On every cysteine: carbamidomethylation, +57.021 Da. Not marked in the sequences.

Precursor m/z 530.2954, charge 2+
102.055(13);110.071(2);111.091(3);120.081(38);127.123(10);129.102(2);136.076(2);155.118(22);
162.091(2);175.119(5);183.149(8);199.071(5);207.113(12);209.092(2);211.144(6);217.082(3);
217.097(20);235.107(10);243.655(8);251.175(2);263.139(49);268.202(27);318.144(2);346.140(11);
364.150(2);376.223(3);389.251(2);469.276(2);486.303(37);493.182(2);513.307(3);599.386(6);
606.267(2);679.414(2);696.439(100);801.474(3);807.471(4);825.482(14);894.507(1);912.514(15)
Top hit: FSEPLPTLR (99%)
PTMs: none
Molecular formula: C49H78N12O14
Theoretical neutral mass: 1058.5760 Da
Error: +0.2 ppm
Bond coverage: 7 of 8
Measured neutral mass: 1058.576 Da
Matched peaks: y6 = 696.439, immonium F = 120.081, y4 = 486.303, b2-18 = 217.097, y8 = 912.514, y7 = 825.482, immonium E = 102.055, a2 = 207.113, b3-18 = 346.140, b2 = 235.107, int(PL-28) = 183.149, y4^2 = 243.655, int(PL) = 211.144, y5 = 599.386, y1 = 175.119, int(SE-18) = 199.071, y7-18 = 807.471, int(SE) = 217.082, y4-17 = 469.276, y3 = 389.251, y6-17 = 679.414, b3 = 364.150, y8-18 = 894.507

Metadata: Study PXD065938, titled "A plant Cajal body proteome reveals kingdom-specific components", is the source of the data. Derived from Nicotiana benthamiana. Conditions of this sample: material: leaf nuclear fractions and isolated Cajal bodies; extract: fluorescence-activated sorted nuclei and particles, crosslink reversed; method: label-free, Orbitrap Exploris 480, top20 HCD; pooled peak list. The proteins underwent trypsin digestion. Fragment m/z values are singly charged equivalents where a charge could be assigned, and as recorded otherwise.